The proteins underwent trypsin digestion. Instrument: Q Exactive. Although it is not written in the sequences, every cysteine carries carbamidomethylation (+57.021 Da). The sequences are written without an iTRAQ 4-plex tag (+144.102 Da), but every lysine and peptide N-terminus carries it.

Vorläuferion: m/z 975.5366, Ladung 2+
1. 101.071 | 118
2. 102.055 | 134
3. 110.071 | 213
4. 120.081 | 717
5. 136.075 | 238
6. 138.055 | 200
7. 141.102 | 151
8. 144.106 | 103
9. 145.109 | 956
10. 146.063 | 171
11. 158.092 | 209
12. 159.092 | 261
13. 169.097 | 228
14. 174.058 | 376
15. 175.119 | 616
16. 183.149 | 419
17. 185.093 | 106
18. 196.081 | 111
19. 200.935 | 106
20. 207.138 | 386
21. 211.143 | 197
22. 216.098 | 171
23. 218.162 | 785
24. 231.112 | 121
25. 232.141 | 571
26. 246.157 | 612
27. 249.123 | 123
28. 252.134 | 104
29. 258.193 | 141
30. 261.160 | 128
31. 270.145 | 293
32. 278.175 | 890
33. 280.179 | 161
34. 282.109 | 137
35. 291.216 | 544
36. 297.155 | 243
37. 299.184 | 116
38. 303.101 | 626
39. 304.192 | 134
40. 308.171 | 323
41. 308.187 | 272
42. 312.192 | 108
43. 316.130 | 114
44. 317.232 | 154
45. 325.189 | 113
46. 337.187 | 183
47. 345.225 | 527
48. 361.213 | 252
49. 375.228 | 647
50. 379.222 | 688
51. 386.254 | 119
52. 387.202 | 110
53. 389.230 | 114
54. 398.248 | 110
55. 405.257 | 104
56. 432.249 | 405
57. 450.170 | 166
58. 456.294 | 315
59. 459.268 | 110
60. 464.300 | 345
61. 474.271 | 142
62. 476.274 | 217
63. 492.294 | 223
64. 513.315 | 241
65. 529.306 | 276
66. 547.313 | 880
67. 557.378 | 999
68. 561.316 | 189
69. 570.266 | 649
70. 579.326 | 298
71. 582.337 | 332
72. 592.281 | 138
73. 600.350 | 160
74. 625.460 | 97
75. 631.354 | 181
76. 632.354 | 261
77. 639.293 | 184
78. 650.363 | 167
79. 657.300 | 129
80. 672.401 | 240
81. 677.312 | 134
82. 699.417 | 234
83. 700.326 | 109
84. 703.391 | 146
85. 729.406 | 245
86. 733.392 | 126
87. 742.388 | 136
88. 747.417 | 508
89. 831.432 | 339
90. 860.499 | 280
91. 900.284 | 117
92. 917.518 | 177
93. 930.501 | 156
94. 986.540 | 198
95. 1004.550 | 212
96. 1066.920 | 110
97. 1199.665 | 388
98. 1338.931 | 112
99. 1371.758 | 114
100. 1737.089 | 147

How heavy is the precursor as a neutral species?
1949.059 Da [(m/z − 1.00728) × 2].

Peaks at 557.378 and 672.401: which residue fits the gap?
Gap 115.023: aspartate (D), residue mass 115.027.

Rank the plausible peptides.
SLFSATPLTTDDGVLLR
Reliability: 0.99

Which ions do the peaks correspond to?
m/z 120.081: imm. F
m/z 145.109: cleaved tag
m/z 158.092: y1-17
m/z 175.119: y1
m/z 232.141: b1
m/z 252.134: ATP-18 internal
m/z 270.145: ATP internal
m/z 312.192: TPL internal
m/z 317.232: a2
m/z 345.225: b2
m/z 464.300: a3
m/z 492.294: b3
m/z 557.378: y5
m/z 561.316: b4-18
m/z 579.326: b4
m/z 632.354: b5-18
m/z 650.363: b5
m/z 672.401: y6
m/z 1199.665: y11
m/z 1371.758: y13

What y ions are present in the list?
y1, y5, y6, y11 and y13.

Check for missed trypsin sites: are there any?
Zero.

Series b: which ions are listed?
b1, b2, b3, b4 and b5.

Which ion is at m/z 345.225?
The peak at m/z 345.225 is the ion b2, which here means the first 2 residues (SL), charge 1+.